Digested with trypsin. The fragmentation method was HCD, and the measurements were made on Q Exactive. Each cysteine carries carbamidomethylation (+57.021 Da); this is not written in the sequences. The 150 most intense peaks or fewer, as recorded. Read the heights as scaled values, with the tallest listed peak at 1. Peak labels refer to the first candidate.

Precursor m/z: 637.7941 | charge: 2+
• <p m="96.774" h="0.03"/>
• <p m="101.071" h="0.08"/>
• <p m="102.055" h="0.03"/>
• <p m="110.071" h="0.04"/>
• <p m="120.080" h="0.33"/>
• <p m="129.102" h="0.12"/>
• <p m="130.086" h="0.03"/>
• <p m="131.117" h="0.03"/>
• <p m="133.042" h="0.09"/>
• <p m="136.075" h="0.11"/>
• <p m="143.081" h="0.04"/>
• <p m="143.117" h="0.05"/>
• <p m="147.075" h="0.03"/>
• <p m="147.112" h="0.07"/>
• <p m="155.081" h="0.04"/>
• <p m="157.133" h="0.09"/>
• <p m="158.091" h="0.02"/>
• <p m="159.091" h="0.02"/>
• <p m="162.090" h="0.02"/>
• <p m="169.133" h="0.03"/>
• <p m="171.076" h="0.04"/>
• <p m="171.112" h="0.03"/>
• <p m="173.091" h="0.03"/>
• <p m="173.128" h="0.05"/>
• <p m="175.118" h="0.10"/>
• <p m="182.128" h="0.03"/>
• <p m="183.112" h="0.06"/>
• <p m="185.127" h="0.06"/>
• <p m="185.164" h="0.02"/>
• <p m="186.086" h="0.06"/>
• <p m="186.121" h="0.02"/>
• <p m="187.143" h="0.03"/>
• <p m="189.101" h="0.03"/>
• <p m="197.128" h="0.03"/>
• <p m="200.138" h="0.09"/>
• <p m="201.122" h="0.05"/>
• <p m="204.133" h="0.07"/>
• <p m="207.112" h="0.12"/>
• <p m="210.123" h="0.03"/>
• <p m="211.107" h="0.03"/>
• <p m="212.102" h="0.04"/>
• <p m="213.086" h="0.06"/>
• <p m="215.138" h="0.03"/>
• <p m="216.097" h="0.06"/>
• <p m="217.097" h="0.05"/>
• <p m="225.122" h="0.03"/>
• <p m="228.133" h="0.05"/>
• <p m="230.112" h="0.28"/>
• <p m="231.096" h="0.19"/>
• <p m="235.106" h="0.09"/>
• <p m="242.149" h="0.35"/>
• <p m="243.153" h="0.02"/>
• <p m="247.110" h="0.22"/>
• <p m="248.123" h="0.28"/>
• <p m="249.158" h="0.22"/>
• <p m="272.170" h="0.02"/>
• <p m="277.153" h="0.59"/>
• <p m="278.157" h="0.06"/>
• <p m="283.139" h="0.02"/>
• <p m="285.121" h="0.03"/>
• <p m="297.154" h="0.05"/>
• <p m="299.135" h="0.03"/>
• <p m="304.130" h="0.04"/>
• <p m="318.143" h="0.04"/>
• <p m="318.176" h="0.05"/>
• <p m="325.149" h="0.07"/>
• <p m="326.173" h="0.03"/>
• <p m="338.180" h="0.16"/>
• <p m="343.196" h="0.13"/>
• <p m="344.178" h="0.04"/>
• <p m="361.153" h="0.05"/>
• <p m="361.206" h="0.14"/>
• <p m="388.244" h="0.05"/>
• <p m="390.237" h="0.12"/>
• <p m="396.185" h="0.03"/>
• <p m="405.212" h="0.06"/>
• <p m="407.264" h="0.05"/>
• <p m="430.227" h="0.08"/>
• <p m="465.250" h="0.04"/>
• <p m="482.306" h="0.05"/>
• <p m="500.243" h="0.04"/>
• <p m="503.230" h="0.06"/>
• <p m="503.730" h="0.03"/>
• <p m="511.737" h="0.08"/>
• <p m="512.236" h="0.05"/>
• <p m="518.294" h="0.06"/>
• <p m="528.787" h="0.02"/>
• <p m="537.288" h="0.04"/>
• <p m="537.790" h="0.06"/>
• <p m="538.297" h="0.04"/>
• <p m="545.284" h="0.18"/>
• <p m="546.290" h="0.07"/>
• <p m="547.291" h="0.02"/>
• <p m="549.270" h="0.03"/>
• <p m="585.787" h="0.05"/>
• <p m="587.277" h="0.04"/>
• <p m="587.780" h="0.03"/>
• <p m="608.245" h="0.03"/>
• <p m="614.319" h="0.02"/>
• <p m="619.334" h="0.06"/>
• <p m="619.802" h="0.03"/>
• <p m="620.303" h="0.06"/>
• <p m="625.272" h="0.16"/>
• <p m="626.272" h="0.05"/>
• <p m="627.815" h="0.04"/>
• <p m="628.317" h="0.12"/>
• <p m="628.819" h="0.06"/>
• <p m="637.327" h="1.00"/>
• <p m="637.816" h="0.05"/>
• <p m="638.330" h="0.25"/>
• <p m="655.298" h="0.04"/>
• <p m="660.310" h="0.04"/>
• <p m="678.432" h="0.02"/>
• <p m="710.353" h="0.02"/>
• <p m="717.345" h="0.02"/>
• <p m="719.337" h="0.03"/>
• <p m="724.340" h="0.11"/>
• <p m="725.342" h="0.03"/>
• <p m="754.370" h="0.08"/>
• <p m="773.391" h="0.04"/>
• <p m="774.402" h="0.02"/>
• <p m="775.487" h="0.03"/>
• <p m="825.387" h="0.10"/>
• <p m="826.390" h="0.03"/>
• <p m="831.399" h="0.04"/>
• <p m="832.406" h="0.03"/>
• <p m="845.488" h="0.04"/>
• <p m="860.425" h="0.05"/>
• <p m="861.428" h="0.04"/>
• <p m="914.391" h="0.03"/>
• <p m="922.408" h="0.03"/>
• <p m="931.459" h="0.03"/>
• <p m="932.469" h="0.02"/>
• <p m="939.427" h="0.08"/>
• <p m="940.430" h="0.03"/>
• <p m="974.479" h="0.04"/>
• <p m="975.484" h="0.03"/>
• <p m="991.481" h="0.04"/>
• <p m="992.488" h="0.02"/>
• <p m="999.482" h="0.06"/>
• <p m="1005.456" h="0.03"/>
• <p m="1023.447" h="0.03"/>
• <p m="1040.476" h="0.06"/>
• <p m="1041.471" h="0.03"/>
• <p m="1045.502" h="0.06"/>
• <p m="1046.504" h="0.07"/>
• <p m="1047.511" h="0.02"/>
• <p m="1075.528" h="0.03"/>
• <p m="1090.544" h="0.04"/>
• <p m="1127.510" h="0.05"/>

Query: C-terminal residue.
K (lysine).

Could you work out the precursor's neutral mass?
In daltons, 1273.574, from (m/z − 1.00728) × 2.

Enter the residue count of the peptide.
11 residues.

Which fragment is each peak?
* 147.112 = y1
* 204.133 = y2
* 318.176 = y3
* 625.272 = y5
* 724.340 = y6
* 825.387 = y7
* 939.427 = y8
* 1040.476 = y9
* 1127.510 = y10
* 235.106 = b2
* 129.102 = y1-H2O
* 130.086 = y1-NH3
* 186.121 = y2-H2O
* 608.245 = y5-NH3
* 922.408 = y8-NH3
* 1023.447 = y9-NH3
* 511.737 = y9-H2O++
* 217.097 = b2-H2O
* 318.143 = b3-H2O
* 207.112 = a2
* 120.080 = immonium F
* 133.042 = immonium C(cam)
* 512.236 = y9-H2O++ 13C
* 626.272 = y5 13C
* 725.342 = y6 13C
* 826.390 = y7 13C
* 940.430 = y8 13C
* 1041.471 = y9 13C

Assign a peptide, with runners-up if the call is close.
FSTNTVCFNGK
P(correct): 99%
Lower-ranked matches: none close

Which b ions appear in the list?
b2.

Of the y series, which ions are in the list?
y1, y2, y3, y5, y6, y7, y8, y9 and y10.

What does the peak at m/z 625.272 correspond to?
m/z 625.272, ion y5, the last 5 residues (CFNGK), charge 1+.